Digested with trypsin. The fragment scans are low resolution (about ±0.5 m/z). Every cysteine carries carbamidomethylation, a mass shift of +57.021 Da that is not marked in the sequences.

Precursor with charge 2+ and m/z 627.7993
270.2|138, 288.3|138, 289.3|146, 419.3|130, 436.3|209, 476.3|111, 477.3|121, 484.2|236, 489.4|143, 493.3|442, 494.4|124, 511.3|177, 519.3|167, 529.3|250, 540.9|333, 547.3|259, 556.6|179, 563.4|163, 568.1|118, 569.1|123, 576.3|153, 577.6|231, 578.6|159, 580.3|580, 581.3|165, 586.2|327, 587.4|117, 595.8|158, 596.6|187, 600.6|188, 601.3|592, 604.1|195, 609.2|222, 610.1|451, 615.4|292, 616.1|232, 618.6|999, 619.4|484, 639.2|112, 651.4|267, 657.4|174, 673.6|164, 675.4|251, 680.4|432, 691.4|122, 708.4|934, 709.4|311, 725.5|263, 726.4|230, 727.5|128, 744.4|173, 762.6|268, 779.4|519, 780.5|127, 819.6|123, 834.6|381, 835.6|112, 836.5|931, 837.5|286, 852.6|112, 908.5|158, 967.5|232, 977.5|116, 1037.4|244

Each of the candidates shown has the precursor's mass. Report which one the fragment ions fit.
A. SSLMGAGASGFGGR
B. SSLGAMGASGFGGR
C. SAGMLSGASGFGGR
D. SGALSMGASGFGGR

Answer: A, SSLMGAGASGFGGR.

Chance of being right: 99%
Fragment ions: 270.2 (b3-H2O), 288.3 (b3), 289.3 (y3), 419.3 (b4), 436.3 (y4), 476.3 (b5), 493.3 (y5), 494.4 (y5 13C), 519.3 (a6), 529.3 (b6-H2O), 540.9 (y12++), 547.3 (b6), 580.3 (y6), 581.3 (y6 13C), 618.6 (precursor-H2O++), 651.4 (y7), 657.4 (b8-H2O), 675.4 (b8), 691.4 (y8-NH3), 708.4 (y8), 709.4 (y8 13C), 744.4 (b9-H2O), 779.4 (y9), 780.5 (y9 13C), 836.5 (y10), 837.5 (y10 13C), 967.5 (y11)